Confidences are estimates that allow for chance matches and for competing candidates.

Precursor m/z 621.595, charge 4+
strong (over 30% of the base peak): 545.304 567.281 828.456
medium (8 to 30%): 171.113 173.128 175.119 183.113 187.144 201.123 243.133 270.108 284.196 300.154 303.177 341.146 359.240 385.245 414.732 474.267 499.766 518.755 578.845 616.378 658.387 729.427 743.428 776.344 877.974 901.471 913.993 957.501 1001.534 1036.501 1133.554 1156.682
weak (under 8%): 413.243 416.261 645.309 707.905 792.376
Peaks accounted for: 175.12 y1 +R, 359.24 y3 +LA, 474.27 y4 +D, 545.30 y5 +A, 658.39 y6 +L, 729.43 y7 +A, 901.47 y9 +GD, 499.77 y10^2 +P, 201.12 b2 +LS, 707.91 b13^2, 743.43 b14^2 +A, 877.97 b17^2 +PGD, 183.11 b2-H2O, 173.13 a2, 270.11 int. PGD, 300.15 int. DAL, 341.15 int. APGD
Top candidate: LSEPELKRPAPPVAPGDALADLAR
Chance of being right: 0.90
Modifications: none
Theoretical neutral mass: 2482.3544 Da
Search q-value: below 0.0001
Protein match: TIGR02453 family protein (SPO1259, Q5LU01)
Order not shown by the fragments: L1-S2, E3-V13, G16-D17, L22-A23
Likely also present: LGLEPDSLIGAR, charge 2, m/z 620.85; its peaks: 171.11 b2, 284.20 b3, 303.18 y3, 416.26 y4, 616.38 y6, 828.46 y8, 957.50 y9

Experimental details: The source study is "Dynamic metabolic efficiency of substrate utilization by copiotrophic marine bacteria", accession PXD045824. Species listed for the study: Alteromonas macleodii and Ruegeria pomeroyi DSS-3. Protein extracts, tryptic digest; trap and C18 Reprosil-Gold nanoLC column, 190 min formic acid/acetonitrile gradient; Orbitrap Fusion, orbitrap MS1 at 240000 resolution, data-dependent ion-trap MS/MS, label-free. Recorded for this sample: strain: DSS-3; material: cells; medium: acetate. Protease: trypsin. These spectra were measured on Orbitrap Fusion.